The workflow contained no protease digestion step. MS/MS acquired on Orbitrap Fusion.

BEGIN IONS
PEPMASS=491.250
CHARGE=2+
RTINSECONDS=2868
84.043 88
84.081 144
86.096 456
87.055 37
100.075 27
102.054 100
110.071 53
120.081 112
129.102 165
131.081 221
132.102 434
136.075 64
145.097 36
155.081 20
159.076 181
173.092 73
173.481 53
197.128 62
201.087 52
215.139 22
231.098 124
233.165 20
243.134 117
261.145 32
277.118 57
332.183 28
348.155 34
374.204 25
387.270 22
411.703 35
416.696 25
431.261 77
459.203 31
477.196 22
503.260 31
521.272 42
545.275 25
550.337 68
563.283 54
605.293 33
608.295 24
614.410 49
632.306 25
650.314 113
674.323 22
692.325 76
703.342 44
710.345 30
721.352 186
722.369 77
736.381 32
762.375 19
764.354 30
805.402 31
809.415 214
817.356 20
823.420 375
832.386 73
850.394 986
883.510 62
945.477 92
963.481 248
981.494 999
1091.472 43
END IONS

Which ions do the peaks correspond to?
y1 +L 132.102
y2 +E 261.145
y3 +A 332.183
y5 +FE 608.295
y6 +K 736.381
y7 +S 823.420
b2 +SA 159.076
b4 +SK 374.204
b5 +F 521.272
b6 +E 650.314
b7 +A 721.352
b8 +E 850.394
y2-H2O 243.134
y7-H2O 805.402
b5-H2O 503.260
b6-H2O 632.306
b7-H2O 703.342
b8-H2O 832.386
b8-H2O^2 416.696
a2 131.081
p 981.494
int. EA-CO 173.092
int. EA 201.087
int. FE 277.118
int. FEA 348.155
int. FEAE 477.196
immonium E-H2O 84.043
immonium K-NH3 84.081
immonium L/I 86.096
immonium E 102.054
immonium F 120.081

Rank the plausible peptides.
{"SASKFEAEL": "99%"}

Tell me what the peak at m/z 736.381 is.
The signal at m/z 736.381 is annotated y6: the last 6 residues (KFEAEL), charge 1+.